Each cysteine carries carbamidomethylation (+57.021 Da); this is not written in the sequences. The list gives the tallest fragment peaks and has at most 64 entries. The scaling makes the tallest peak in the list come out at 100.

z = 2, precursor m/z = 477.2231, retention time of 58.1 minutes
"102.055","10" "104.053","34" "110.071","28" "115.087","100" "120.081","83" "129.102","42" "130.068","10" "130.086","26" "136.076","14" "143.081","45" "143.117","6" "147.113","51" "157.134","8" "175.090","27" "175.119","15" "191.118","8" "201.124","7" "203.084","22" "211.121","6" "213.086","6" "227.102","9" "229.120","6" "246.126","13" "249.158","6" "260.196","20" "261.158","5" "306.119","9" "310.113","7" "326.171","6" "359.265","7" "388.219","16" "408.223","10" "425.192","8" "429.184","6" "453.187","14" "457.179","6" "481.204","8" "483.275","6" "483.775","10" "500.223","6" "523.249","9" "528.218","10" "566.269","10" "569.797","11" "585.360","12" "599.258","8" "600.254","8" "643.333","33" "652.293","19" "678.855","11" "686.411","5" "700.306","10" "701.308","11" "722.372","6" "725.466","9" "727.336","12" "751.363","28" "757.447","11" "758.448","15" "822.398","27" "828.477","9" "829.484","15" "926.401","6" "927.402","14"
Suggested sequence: MAVEDFGGK
Conf.: 0.99
Other possibilities: none found
Modified residues: none
Calculated monoisotopic mass: 952.4324 Da
Error: -0.8 ppm
Intensity explained: 39%
Bond coverage: 7 of 8
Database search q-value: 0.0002
Precursor neutral mass: 952.432 Da
Fragment matches:
* 102.055 = imm(E)
* 104.053 = imm(M)
* 120.081 = imm(F)
* 129.102 = y1-H2O
* 130.086 = y1-NH3
* 147.113 = y1
* 175.090 = a2
* 203.084 = b2
* 261.158 = y3
* 408.223 = y4
* 523.249 = y5
* 528.218 = b5-H2O
* 652.293 = y6
* 751.363 = y7
* 822.398 = y8
Another precursor seems to contribute: AAFGDHAATPEVIK (3+, m/z 476.25): b2 143.081, y2 260.196, y3 359.265, y5 585.360, b6 599.258, y6 686.411, y7 757.447, y8 828.477

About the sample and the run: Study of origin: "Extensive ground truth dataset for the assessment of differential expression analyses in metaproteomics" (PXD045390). Cleavage enzyme: trypsin. The peptide ions were fragmented by HCD; the mass spectrometer was Orbitrap Exploris 480.